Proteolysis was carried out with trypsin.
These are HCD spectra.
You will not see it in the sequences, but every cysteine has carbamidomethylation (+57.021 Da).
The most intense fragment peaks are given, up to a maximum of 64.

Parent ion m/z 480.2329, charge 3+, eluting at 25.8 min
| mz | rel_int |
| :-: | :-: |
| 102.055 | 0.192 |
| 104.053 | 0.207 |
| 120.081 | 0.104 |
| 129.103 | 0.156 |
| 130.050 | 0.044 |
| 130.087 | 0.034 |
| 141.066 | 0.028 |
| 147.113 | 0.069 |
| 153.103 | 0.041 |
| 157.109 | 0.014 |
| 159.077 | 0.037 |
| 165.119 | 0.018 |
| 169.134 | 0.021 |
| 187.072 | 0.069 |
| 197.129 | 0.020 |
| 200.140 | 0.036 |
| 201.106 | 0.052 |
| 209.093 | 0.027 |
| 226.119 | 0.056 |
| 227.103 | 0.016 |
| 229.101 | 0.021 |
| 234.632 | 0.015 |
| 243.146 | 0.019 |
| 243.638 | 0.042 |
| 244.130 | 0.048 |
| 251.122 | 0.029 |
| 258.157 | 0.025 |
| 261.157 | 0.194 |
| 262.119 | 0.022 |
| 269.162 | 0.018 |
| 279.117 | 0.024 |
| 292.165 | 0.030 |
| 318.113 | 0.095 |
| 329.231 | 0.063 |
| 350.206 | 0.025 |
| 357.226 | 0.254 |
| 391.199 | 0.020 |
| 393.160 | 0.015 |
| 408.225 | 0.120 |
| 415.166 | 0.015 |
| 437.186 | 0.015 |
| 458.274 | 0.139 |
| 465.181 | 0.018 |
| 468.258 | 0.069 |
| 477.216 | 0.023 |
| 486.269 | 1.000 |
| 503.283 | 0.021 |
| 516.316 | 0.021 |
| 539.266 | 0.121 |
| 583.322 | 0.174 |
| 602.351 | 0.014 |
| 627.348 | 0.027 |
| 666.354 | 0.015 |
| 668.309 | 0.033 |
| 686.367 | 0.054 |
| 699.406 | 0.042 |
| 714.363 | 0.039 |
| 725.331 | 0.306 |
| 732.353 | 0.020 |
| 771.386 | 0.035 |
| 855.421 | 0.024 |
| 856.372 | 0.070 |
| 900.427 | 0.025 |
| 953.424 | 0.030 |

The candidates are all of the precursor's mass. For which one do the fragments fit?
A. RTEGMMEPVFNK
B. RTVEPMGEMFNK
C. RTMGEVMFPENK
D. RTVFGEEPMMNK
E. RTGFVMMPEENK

B
Matching the b and y ions to the spectrum gives 4 for A, 18 for B, 4 for C, 5 for D and 3 for E.

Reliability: confident, 99%
Annotated peaks:
mz,ion
147.113,y1+
261.157,y2+
408.225,y3+
539.266,y4+
668.309,y5+
725.331,y6+
856.372,y7+
953.424,y8+
477.216,y8++
258.157,b2+
357.226,b3+
486.269,b4+
243.638,b4++
583.322,b5+
292.165,b5++
714.363,b6+
771.386,b7+
900.427,b8+
129.103,y1-H2O+
130.087,y1-NH3+
243.146,y2-H2O+
244.130,y2-NH3+
391.199,y3-NH3+
468.258,b4-H2O+
234.632,b4-H2O++
329.231,a3+
458.274,a4+
686.367,a6+
159.077,internal GE-CO
187.072,internal GE
201.106,internal PM-CO
209.093,internal EP-H2O
227.103,internal EP
229.101,internal PM
251.122,internal MF-CO
262.119,internal FN
279.117,internal MF
318.113,internal MGE
393.160,internal MFN
415.166,internal EPMG
465.181,internal GEMF
102.055,Imm-E
104.053,Imm-M
120.081,Imm-F